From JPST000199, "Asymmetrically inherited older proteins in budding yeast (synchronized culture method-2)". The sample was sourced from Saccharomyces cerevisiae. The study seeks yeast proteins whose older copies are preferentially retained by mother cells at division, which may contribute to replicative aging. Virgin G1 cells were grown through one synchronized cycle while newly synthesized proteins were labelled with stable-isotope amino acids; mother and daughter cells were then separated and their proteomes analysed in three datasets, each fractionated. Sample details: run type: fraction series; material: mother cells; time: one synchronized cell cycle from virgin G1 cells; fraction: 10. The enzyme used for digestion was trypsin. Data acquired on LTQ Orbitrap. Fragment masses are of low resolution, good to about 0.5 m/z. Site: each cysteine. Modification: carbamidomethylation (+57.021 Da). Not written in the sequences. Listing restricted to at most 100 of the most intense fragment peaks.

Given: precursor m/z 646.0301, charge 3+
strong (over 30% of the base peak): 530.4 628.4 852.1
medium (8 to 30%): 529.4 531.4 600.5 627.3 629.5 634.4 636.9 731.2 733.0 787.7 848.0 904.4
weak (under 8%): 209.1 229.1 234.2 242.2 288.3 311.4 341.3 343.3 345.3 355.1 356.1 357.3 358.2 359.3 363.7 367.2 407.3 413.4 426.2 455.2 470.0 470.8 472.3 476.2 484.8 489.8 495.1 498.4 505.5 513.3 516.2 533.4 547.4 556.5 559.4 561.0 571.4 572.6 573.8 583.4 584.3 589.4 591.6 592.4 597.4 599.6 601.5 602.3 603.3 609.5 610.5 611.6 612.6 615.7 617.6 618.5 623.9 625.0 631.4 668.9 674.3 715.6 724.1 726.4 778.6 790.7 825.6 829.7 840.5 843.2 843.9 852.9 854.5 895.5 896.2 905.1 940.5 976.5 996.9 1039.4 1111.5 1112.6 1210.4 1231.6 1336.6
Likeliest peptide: KLDDKPSLVDVHLLESK
ID confidence: 0.99
Alternative assignments: none
Mods: none | Formula: C86H146N22O28 | Theoretical neutral mass: 1935.0677 Da | Precursor error: +0.4 ppm | Matched intensity: 26% | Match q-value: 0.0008 | Observed mass: 1935.068 Da
Fragment matches:
234.2: y2+ +SK
476.2: y4+ +LE
589.4: y5+ +L
726.4: y6+ +H
825.6: y7+ +V
940.5: y8+ +D
733.0: y13++
790.7: y14++ +D
848.0: y15++ +D
904.4: y16++ +L
472.3: b4+
600.5: b5+ +K
1111.5: b10+
556.5: b10++
674.3: b12++ +VH
731.2: b13++ +L
787.7: b14++ +L
852.1: b15++ +E
571.4: y5-H2O+
601.5: b5+ M+1
1112.6: b10+ M+1